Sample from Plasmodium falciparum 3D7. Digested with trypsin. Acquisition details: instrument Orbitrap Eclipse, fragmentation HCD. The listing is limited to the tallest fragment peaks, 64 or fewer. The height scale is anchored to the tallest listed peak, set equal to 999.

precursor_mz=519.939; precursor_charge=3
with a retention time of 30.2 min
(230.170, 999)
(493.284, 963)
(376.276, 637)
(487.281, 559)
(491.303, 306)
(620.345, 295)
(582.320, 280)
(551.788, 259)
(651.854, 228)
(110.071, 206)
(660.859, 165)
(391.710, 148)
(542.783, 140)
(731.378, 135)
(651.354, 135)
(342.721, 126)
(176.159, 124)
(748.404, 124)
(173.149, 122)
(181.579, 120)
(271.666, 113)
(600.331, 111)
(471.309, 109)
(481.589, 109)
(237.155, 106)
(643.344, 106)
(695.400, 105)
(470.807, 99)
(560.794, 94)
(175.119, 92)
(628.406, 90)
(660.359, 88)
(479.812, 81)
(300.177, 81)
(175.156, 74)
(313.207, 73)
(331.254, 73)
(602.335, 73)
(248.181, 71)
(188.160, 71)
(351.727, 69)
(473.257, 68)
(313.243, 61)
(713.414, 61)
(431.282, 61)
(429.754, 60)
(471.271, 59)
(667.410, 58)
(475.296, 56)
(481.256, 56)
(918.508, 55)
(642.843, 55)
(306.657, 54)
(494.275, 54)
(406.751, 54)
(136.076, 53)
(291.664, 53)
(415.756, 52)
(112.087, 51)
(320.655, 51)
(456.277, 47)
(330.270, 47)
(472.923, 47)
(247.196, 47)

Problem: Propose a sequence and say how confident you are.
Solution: {"(tmt)-SRS(ph)GLQEDK(tmt)": "high, 95%"}

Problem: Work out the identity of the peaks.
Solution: 376.276 (y1), 491.303 (y2), 620.345 (y3), 748.404 (y4), 918.508 (y6), 237.155 (b2(2+)), 320.655 (b3(2+)), 602.335 (y3-H2O), 731.378 (y4-NH3), 456.277 (b2-NH3), 271.666 (b3-H3PO4(2+)), 300.177 (b4-H3PO4(2+)), 542.783 (b8-H3PO4(2+)), 487.281 (precursor-H3PO4(3+)), 112.087 (Imm-R-NH3), 230.170 (whole tag)

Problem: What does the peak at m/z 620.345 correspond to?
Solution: m/z 620.345 is identified as y3, representing the last 3 residues (EDK), charge 1+.